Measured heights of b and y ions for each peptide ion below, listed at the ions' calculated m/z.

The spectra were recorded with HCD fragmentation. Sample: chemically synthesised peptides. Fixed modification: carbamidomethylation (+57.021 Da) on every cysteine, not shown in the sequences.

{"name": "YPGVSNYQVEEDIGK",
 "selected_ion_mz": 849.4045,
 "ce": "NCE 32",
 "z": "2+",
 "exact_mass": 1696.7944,
 "mz_values": [147.113, 204.134, 261.123, 317.218, 318.145, 417.213, 432.245, 504.245, 561.288, 618.288, 690.330, 719.346, 767.873, 781.352, 789.399, 909.410, 917.457, 1008.479, 1080.521, 1137.521, 1194.564, 1281.596, 1380.664, 1381.591, 1437.686, 1494.675],
 "intensity_values": [399, 810, 198, 450, 502, 202, 204, 82, 219, 149, 348, 22, 999, 96, 244, 151, 188, 134, 234, 92, 226, 639, 73, 231, 311, 35],
 "annotation": ["y1", "y2", "b2", "y3", "b3", "b4", "y4", "b5", "y5", "b6", "y6", "y13(2+)", "y14(2+)", "b7", "y7", "b8", "y8", "b9", "y9", "b10", "y10", "y11", "y12", "b12", "y13", "b13"]}

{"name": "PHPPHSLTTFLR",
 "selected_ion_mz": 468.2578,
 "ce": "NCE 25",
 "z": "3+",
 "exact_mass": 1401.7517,
 "mz_values": [175.119, 235.119, 283.645, 288.203, 327.161, 332.172, 383.703, 429.224, 434.227, 435.271, 487.775, 536.301, 536.319, 558.285, 566.283, 584.827, 637.367, 653.357, 750.451, 837.483, 974.542, 1071.595],
 "intensity_values": [24, 440, 55, 7, 58, 17, 19, 7, 16, 14, 118, 86, 86, 13, 19, 999, 109, 33, 33, 58, 11, 7],
 "annotation": ["y1", "b2", "b5(2+)", "y2", "b6(2+)", "b3", "b7(2+)", "b4", "b8(2+)", "y3", "y8(2+)", "y9(2+)", "y4", "b10(2+)", "b5", "y10(2+)", "y5", "y11(2+)", "y6", "y7", "y8", "y9"]}

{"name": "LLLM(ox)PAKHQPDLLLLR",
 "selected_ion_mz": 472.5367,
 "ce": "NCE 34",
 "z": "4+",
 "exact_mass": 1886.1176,
 "mz_values": [175.119, 201.147, 227.175, 257.689, 288.203, 340.259, 401.287, 420.271, 467.617, 487.295, 514.371, 516.629, 524.802, 552.830, 554.324, 571.676, 573.329, 592.018, 616.877, 627.455, 630.842, 652.396, 655.385, 687.384, 700.922, 830.982, 839.535, 967.594, 1104.652, 1232.747, 1303.784],
 "intensity_values": [244, 14, 436, 6, 193, 63, 514, 138, 99, 36, 319, 89, 29, 178, 46, 9, 7, 15, 128, 366, 72, 82, 18, 19, 999, 18, 762, 194, 190, 18, 7],
 "annotation": ["y1", "y3(2+)", "b2", "y4(2+)", "y2", "b3", "y3", "y7(2+)", "y12(3+)", "b4", "y4", "y13(3+)", "b9(2+)", "y9(2+)", "y14(3+)", "b15(3+)", "b10(2+)", "y15(3+)", "y10(2+)", "y5", "b11(2+)", "y11(2+)", "b6", "b12(2+)", "y12(2+)", "y14(2+)", "y7", "y8", "y9", "y10", "y11"]}